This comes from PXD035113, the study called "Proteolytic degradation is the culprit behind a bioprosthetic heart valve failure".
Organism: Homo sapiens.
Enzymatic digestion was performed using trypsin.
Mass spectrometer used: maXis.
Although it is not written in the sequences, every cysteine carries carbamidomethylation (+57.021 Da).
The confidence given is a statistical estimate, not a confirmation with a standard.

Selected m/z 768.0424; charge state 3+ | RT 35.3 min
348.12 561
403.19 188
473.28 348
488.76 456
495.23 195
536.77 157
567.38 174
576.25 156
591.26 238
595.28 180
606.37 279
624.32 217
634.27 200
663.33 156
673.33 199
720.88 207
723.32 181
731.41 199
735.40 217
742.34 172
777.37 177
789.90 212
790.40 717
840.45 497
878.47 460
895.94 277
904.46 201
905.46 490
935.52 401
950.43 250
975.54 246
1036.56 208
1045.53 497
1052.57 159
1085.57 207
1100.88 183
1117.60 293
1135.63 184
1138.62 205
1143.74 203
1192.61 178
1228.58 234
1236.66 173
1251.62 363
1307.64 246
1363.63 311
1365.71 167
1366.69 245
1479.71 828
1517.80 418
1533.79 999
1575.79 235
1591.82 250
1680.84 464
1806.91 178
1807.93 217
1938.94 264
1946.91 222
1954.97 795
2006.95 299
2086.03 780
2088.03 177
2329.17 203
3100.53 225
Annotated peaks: no ion series assigned
ID: no reliable match
Neutral mass: 2301.105 Da